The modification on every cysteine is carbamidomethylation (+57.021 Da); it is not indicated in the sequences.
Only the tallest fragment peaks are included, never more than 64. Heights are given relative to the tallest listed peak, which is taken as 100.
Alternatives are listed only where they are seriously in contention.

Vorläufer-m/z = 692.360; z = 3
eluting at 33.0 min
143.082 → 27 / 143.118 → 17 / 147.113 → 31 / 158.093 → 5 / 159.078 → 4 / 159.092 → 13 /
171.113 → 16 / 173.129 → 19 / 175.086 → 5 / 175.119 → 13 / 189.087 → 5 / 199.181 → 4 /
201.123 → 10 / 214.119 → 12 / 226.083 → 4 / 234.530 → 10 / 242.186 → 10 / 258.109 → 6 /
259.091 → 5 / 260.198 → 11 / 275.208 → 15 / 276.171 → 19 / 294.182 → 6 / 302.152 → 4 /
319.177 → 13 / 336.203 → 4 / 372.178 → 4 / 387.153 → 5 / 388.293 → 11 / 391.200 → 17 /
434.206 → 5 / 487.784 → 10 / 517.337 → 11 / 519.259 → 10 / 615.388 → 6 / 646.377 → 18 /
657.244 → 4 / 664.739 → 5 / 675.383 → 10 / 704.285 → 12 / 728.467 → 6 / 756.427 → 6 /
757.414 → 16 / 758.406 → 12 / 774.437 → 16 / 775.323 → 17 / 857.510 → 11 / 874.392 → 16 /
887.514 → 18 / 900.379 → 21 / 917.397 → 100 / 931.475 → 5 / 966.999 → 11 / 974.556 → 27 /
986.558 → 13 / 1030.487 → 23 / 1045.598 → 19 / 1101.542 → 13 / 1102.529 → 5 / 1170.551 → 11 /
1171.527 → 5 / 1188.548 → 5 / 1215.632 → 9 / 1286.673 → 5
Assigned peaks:
mz,ion
143.082,b_1
147.113,y_1
159.078,int. AS
173.129,int. SL-CO
201.123,int. SL
214.119,b_2
242.186,int. LK
258.109,int. QE
259.091,int. EE
275.208,y_2
372.178,int. EEL
387.153,int. QEE
388.293,y_3
487.784,y_8++
517.337,y_4
646.377,y_5
756.427,y_6-H2O
757.414,y_6-NH3
774.437,y_6
887.514,y_7
900.379,b_8-NH3
917.397,b_8
931.475,y_16++
966.999,y_17++
974.556,y_8
1030.487,b_9
1045.598,y_9
1170.551,b_11-H2O
1171.527,b_11-NH3
1188.548,b_11
Suggested sequence: (+43.01)-VASERDTDIASLQEELKK
Probability: 99%
Modifications: carbamylation on the N-terminus
Elemental formula: C86H147N25O34
Calculated monoisotopic mass: 2074.0542 Da
Matched intensity: 60%
Cleavages seen: 12 of 17
Source protein: Sarcolemmal membrane-associated protein (SLMAP, Q14BN4)
Organism: Homo sapiens
Precursor neutral mass: 2074.058 Da
Order not shown by the fragments: S3-D8

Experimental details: The sample derives from Homo sapiens. Sample details: material: lung tissue; clinical group: adjacent non-tumor lung; method: label-free LC-MS/MS, Q Exactive, basic reversed-phase fractionation; fraction: bRPLC fraction 08. Digested with trypsin. The fragments were produced by HCD.